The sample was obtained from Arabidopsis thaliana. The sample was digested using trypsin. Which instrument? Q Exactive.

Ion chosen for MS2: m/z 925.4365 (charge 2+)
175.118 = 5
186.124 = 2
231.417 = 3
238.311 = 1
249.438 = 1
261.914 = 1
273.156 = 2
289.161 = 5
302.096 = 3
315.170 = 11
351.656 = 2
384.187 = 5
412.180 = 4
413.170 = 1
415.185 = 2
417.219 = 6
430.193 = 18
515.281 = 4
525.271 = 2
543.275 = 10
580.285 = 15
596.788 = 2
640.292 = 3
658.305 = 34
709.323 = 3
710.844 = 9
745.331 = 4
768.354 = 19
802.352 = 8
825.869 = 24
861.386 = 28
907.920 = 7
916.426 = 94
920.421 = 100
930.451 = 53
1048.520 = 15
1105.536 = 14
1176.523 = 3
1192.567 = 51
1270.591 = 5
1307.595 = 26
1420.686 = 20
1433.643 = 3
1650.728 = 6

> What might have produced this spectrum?
KADDLDSGKPNEYQNR
Match confidence: 99%

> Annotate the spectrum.
* 175.118 = y1
* 186.124 = internal-GK
* 273.156 = internal-SGK
* 289.161 = y2
* 302.096 = internal-ADD
* 315.170 = b3
* 412.180 = b4-H2O
* 413.170 = b4-NH3
* 415.185 = internal-ADDL
* 417.219 = y3
* 430.193 = b4
* 515.281 = a5
* 525.271 = b5-H2O
* 543.275 = b5
* 580.285 = y4
* 596.788 = y10++
* 640.292 = b6-H2O
* 658.305 = b6
* 709.323 = y5
* 710.844 = y12++
* 745.331 = b7
* 768.354 = y13++
* 802.352 = b8
* 825.869 = y14++
* 861.386 = y15++
* 916.426 = precursor-H2O++
* 920.421 = y7
* 930.451 = b9
* 1048.520 = y8
* 1105.536 = y9
* 1192.567 = y10
* 1270.591 = b12
* 1307.595 = y11
* 1420.686 = y12
* 1433.643 = b13
* 1650.728 = y14

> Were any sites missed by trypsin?
Yes, 1: after K1.

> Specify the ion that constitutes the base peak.
m/z 920.421 is assigned as y7, that is, the last 7 residues (PNEYQNR), charge 1+.

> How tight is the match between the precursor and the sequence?
The theoretical value, m/z 925.4374, yields a relative error of -1.0 ppm.